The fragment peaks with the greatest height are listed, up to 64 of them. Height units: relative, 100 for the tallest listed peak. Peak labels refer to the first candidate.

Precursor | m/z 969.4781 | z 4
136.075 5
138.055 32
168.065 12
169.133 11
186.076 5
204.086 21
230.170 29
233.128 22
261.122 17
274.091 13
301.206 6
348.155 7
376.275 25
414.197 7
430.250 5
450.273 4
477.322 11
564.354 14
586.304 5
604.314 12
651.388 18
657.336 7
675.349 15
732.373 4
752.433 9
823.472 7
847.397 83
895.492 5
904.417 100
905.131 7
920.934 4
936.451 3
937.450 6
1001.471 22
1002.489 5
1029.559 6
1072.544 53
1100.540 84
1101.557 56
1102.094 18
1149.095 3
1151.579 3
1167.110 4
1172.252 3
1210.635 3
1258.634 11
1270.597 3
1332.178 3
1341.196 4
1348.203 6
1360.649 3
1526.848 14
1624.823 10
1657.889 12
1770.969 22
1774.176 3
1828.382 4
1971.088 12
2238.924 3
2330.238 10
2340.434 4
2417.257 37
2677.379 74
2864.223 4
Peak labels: 376.275 = y1, 477.322 = y2, 564.354 = y3, 651.388 = y4, 752.433 = y5, 823.472 = y6, 1624.823 = y13, 301.206 = b1, 430.250 = b2, 604.314 = b4, 675.349 = b5, 732.373 = b6, 847.397 = b7, 904.417 = b8, 1001.471 = b9, 1100.540 = b10, 1360.649 = b12, 1526.848 = y13-H3PO4, 1657.889 = y14-H3PO4, 1770.969 = y15-H3PO4, 1971.088 = y17-H3PO4, 1029.559 = y18-H3PO4++, 2330.238 = y21-H3PO4, 2417.257 = y22-H3PO4, 2677.379 = y24-H3PO4, 586.304 = b4-H2O, 657.336 = b5-H2O, 1072.544 = a10, 233.128 = internal-PY-CO, 261.122 = internal-PY, 348.155 = internal-PYS, 136.075 = imm. Y, 230.170 = intact tag
Possible identities:
1. [TMT6plex]-AESSAGDGPVPYSQGSSSLIMPRPNS[Phospho]VAATSSTK[TMT6plex] (confident, 99%)
PTMs: a TMT 6/10/11-plex tag on the N-terminus, phosphorylation on S26 and a TMT 6/10/11-plex tag on K34; Molecular formula: C155[13C]8H267N42[15N]2O60PS; Calculated monoisotopic mass: 3873.8862 Da; Precursor mass error: -0.7 ppm; Explained intensity: 74%; Bonds covered: 17 of 33; Protein match: Protein TANC1 (TANC1, Q9C0D5); Taxon: Homo sapiens

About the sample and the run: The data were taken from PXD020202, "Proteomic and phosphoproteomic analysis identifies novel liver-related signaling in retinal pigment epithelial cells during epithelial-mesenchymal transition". Organism: Homo sapiens. The study examines early signaling and protein abundance changes during epithelial-mesenchymal transition of human induced pluripotent stem cell-derived retinal pigment epithelium monolayers. EMT was induced by enzymatic dissociation or by co-treatment with TGF-beta and TNF-alpha, and the proteome and phosphoproteome were measured at 1 hour and 12 hours. Ten samples were multiplexed with TMT 10-plex. Conditions of this sample: strain: hiPSC-derived retinal pigment epithelium (from IMR-90 fibroblast iPSCs); material: cells. Digestion enzyme: trypsin. Measured on Q Exactive. Multiply charged fragments may be listed at their singly charged m/z, since the data were charge-deconvoluted.